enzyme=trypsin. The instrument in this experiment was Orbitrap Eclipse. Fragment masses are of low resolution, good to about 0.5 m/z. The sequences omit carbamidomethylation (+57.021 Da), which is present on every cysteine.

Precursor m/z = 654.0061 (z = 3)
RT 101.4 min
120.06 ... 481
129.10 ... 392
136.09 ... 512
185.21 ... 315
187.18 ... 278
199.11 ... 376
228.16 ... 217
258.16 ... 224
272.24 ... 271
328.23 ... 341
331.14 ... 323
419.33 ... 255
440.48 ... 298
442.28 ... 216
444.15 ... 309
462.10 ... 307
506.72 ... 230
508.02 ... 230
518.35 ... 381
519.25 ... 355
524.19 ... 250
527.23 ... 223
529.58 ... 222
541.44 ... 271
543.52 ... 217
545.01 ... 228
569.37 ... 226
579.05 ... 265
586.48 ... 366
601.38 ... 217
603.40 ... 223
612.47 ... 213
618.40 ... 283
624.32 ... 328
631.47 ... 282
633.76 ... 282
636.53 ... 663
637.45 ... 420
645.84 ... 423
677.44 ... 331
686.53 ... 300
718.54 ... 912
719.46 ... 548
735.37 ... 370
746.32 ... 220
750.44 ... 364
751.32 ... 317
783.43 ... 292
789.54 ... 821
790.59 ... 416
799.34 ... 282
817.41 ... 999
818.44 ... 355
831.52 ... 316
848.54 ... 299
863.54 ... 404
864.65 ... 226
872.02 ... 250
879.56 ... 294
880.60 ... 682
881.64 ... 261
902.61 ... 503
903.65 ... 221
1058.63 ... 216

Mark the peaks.
272.24 -> y2 +PR; 419.33 -> y3 +F; 518.35 -> y4 +V; 631.47 -> y5 +L; 718.54 -> y6 +S; 789.54 -> y7 +A; 902.61 -> y8 +L; 258.16 -> b2 +QE; 746.32 -> b6; 817.41 -> b7 +A; 1058.63 -> b9 +IQ; 586.48 -> b10^2 +L; 799.34 -> b7-18; 331.14 -> a3; 120.06 -> Imm-F; 719.46 -> y6+i; 790.59 -> y7+i; 818.44 -> b7+i; 903.65 -> y8+i

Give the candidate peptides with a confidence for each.
QETEEEAIQLASLVFPR
Estimated probability: 0.99

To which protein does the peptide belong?
Protein phosphatase 2C domain-containing protein (TGME49_218590, S8FZM1), residues 445 to 461.

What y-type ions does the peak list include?
y2, y3, y4, y5, y6, y7 and y8.

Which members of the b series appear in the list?
b2, b6, b7, b9 and b10.

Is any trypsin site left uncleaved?
No missed sites.